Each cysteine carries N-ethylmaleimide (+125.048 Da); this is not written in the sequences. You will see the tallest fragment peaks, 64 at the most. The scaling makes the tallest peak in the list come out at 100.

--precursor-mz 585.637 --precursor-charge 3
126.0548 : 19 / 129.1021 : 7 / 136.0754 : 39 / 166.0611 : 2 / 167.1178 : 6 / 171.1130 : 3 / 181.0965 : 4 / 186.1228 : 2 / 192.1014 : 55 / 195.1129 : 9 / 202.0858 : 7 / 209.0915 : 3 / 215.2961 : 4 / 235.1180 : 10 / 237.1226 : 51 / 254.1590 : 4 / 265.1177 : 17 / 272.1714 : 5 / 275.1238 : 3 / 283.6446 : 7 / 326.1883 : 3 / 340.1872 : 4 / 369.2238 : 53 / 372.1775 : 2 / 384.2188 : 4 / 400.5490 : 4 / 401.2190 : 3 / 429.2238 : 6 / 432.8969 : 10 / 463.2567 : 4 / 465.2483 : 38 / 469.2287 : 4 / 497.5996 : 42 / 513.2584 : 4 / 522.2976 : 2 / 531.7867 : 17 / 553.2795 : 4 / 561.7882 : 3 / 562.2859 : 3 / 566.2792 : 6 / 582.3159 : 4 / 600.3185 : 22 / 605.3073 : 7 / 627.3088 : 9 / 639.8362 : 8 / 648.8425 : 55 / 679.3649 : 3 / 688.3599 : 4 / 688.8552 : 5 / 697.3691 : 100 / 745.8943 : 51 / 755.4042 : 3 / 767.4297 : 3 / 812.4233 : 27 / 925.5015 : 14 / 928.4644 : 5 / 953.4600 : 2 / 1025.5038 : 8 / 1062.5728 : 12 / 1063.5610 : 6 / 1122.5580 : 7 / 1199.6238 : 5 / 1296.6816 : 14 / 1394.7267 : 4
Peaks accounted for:
272.1714	y2 +RP
369.2238	y3 +P
627.3088	y5 +EE
755.4042	y6 +K
812.4233	y7 +G
925.5015	y8 +L
463.2567	y8^2+
1062.5728	y9 +H
531.7867	y9^2+
1199.6238	y10 +H
600.3185	y10^2+
1296.6816	y11 +P
648.8425	y11^2+
697.3691	y12^2+ +P
465.2483	y12^3+
745.8943	y13^2+ +P
497.5996	y13^3+
265.1177	b2 +YT
254.1590	y2-18
639.8362	y11-18^2+
688.3599	y12-18^2+
688.8552	y12-17^2+
237.1226	a2
167.1178	internal-PP-28
171.1130	internal-LG
186.1228	internal-GK
195.1129	internal-PP
235.1180	internal-PH
275.1238	internal-HH
372.1775	internal-PHH
429.2238	internal-PPPH
469.2287	internal-PPHH
566.2792	internal-PPPHH
582.3159	internal-PPHHL
679.3649	internal-PPPHHL
136.0754	Imm-Y
Putative peptide: YTPPPHHLGKEEPRP - 0.99
Modified residues: none | Molecular formula: C80H119N23O22 | Bonds covered: 11 of 14 | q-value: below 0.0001 | Residues the ladder does not order: Y1-T2, R14-P15

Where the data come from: The sample material stems from Rattus norvegicus. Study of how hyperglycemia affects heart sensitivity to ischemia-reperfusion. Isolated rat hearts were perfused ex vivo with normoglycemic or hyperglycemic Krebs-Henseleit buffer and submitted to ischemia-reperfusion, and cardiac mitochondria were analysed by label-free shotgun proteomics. Recorded for this sample: material: cardiac mitochondria; treatment: ex vivo ischemia-reperfusion; medium: hyperglycemic Krebs-Henseleit buffer. Protease: trypsin. MS/MS acquired on Q Exactive HF.